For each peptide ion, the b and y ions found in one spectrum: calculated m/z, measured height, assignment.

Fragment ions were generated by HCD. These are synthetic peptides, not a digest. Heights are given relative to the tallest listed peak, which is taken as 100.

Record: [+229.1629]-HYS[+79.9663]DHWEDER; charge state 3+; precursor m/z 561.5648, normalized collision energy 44
- [175.1190] 49 y1
- [184.1182] 1 b1++
- [304.1616] 100 y2
- [367.2291] 36 b1
- [419.1885] 9 y3
- [436.1883] 2 y6++
- [530.2924] 5 b2
- [548.2311] 17 y4
- [734.3104] 24 y5
- [871.3693] 4 y6

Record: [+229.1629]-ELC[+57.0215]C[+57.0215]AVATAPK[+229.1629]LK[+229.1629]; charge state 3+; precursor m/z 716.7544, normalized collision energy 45
- [359.2128] 100 b1
- [376.2757] 78 y1
- [472.2969] 36 b2
- [489.3598] 26 y2
- [507.8574] 3 y5++
- [632.3275] 39 b3
- [792.3582] 44 b4
- [846.6177] 5 y3
- [863.3953] 57 b5
- [943.6705] 32 y4
- [962.4637] 22 b6
- [1014.7076] 7 y5
- [1033.5009] 18 b7
- [1115.7552] 4 y6
- [1134.5485] 8 b8

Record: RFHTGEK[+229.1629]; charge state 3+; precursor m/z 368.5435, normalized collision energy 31
- [221.1215] 47 b3++
- [271.6453] 15 b4++
- [300.1561] 10 b5++
- [304.1768] 35 b2
- [364.6774] 7 b6++
- [376.2757] 100 y1
- [441.2357] 65 b3
- [505.3183] 51 y2
- [562.3398] 100 y3
- [599.3049] 4 b5
- [663.3875] 24 y4
- [728.3475] 4 b6

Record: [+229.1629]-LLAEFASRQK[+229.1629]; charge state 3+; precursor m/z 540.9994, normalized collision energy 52
- [343.2543] 100 b1
- [376.2757] 54 y1
- [456.3383] 74 b2
- [483.2901] 4 y6++
- [504.3343] 28 y2
- [527.3754] 62 b3
- [656.4180] 67 b4
- [803.4865] 11 b5
- [818.5046] 3 y5
- [965.5730] 4 y6
- [1094.6156] 4 y7